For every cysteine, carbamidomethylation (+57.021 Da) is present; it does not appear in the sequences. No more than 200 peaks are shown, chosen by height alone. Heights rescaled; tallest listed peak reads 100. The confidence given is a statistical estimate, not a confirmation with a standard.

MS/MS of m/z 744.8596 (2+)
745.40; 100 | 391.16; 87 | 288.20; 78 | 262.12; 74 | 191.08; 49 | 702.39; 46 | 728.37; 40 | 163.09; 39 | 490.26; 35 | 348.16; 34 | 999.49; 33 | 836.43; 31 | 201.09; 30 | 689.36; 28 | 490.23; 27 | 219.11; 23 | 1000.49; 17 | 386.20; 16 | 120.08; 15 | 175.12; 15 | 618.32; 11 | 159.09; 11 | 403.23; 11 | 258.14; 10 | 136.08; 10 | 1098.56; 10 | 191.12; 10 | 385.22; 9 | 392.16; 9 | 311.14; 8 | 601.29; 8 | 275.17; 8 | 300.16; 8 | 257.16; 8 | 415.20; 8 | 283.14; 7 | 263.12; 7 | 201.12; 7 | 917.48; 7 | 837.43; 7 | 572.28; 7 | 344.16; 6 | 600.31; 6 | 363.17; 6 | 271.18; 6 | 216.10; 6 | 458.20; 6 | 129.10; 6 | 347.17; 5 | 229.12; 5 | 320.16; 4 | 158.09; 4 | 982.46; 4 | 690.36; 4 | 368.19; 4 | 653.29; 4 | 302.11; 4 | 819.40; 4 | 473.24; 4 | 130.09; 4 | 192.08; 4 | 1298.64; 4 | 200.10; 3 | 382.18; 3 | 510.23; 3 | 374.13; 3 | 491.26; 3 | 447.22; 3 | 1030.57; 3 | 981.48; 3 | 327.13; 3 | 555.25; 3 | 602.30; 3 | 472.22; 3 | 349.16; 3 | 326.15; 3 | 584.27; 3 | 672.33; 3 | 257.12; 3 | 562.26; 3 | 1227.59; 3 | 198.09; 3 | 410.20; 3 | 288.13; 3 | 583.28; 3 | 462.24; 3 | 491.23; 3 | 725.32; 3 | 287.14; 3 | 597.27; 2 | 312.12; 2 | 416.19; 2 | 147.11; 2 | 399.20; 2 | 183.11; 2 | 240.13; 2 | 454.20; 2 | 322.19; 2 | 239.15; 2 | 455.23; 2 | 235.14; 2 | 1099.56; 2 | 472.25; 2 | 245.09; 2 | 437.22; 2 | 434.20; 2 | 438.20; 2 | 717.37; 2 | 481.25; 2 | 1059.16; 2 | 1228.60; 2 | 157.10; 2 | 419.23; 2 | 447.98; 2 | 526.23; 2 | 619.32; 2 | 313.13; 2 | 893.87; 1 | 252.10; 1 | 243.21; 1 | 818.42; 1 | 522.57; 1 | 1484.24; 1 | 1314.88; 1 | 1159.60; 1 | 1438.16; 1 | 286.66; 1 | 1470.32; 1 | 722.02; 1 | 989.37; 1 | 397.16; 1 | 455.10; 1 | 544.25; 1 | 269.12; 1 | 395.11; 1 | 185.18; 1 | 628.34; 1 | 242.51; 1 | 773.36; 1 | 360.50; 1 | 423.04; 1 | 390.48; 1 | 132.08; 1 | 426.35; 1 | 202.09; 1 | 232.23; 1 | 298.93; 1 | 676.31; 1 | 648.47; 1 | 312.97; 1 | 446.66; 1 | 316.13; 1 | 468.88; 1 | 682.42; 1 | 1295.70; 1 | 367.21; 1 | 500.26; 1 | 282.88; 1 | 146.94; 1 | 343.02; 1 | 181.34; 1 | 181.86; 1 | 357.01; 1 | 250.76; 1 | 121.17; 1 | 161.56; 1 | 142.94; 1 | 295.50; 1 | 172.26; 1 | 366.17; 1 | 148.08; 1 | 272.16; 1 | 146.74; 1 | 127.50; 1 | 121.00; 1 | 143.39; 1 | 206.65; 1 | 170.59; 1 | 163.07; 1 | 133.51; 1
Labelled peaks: [(147.11, "y1"), (275.17, "y2"), (403.23, "y3"), (490.26, "y4"), (618.32, "y5"), (689.36, "y6"), (836.43, "y7"), (999.49, "y8"), (1098.56, "y9"), (1227.59, "y10"), (1298.64, "y11"), (191.08, "b1"), (262.12, "b2"), (391.16, "b3"), (490.23, "b4"), (653.29, "b5"), (129.10, "y1-H2O"), (130.09, "y1-NH3"), (257.16, "y2-H2O"), (258.14, "y2-NH3"), (385.22, "y3-H2O"), (386.20, "y3-NH3"), (472.25, "y4-H2O"), (473.24, "y4-NH3"), (600.31, "y5-H2O"), (601.29, "y5-NH3"), (672.33, "y6-NH3"), (818.42, "y7-H2O"), (819.40, "y7-NH3"), (410.20, "y7-NH3^2"), (981.48, "y8-H2O"), (982.46, "y8-NH3"), (472.22, "b4-H2O"), (163.09, "a1"), (363.17, "a3"), (462.24, "a4"), (191.12, "internal FA-CO"), (198.09, "internal QS-H2O"), (200.10, "internal AQ"), (201.09, "internal AE"), (201.12, "internal EV-CO"), (216.10, "internal QS"), (219.11, "internal FA"), (229.12, "internal EV"), (257.12, "internal QQ"), (269.12, "internal AQS-H2O"), (283.14, "internal YF-CO"), (287.14, "internal AQS"), (300.16, "internal AEV"), (311.14, "internal YF"), (326.15, "internal QSQ-H2O"), (344.16, "internal QSQ"), (347.17, "internal FAQ"), (382.18, "internal YFA"), (415.20, "internal AQSQ"), (434.20, "internal FAQS"), (481.25, "internal VYFA"), (510.23, "internal YFAQ"), (120.08, "imm F"), (136.08, "imm Y"), (192.08, "b1 13C"), (202.09, "internal AE 13C"), (263.12, "b2 13C"), (392.16, "b3 13C"), (491.23, "b4 13C"), (491.26, "y4 13C"), (602.30, "y5-NH3 13C"), (619.32, "y5 13C"), (690.36, "y6 13C"), (837.43, "y7 13C"), (1000.49, "y8 13C"), (1099.56, "y9 13C"), (1228.60, "y10 13C")]
Likeliest peptide: (carb)-FAEVYFAQSQQK, probability 0.99
PTMs: carbamylation on the N-terminus
Calculated monoisotopic mass: 1487.7045 Da
Precursor mass error: +0.1 ppm
Matched intensity: 61%
Bond coverage: 11 of 11
From protein: Malectin (MLEC, Q14165)
Protein's organism: Homo sapiens

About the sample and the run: Species: Homo sapiens. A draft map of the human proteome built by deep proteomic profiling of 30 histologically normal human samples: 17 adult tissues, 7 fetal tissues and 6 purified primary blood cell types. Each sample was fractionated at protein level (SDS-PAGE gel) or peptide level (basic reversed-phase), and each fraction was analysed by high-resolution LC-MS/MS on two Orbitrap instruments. The peptides result from digestion with trypsin. How were the ions fragmented? By HCD.